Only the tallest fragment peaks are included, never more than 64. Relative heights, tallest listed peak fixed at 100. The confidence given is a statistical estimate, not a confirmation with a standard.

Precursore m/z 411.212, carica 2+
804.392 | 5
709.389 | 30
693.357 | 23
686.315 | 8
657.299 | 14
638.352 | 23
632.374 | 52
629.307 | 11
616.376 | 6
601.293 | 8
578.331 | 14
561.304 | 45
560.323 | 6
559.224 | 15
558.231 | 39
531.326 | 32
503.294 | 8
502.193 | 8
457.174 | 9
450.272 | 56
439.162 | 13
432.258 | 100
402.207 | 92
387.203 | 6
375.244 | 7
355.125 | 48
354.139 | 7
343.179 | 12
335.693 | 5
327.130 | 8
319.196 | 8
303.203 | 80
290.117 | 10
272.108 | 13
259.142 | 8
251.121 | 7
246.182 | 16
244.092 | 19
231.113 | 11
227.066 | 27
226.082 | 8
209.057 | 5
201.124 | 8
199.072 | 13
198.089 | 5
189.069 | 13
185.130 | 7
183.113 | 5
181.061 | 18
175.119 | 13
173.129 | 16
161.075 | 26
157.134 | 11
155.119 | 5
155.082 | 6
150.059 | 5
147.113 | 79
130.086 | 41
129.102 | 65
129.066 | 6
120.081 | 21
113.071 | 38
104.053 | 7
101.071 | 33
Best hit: QDQFGVK (0.99)
Formula: C36H56N10O12
Matched intensity: 61%
Backbone bonds with an ion: 6 of 6
Protein's organism: Methanococcus maripaludis
Neutral mass: 820.409 Da
Peptide ends: one end was not made by the enzyme
Assigned peaks: 101.071 (a1); 120.081 (imm(F)); 129.102 (y1-H2O); 130.086 (y1-NH3); 147.113 (y1); 226.082 (b2-H2O); 227.066 (b2-NH3); 244.092 (b2); 246.182 (y2); 303.203 (y3); 354.139 (b3-H2O); 355.125 (b3-NH3); 402.207 (parent-H2O++); 432.258 (y4-H2O); 450.272 (y4); 502.193 (b4-NH3); 558.231 (b5-H2O); 561.304 (y5-NH3); 578.331 (y5); 657.299 (b6-H2O); 693.357 (y6)

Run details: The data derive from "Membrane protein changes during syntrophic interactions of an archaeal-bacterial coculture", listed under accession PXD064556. Species in the dataset: Nitratidesulfovibrio vulgaris str. Hildenborough and Methanococcus maripaludis S2. Sample details: treatment: monoculture; material: whole cells; medium: CCMA medium, anaerobic, 37 °C; time: stationary phase. Protease: trypsin. MS/MS on Orbitrap Exploris 480, fragmentation by HCD.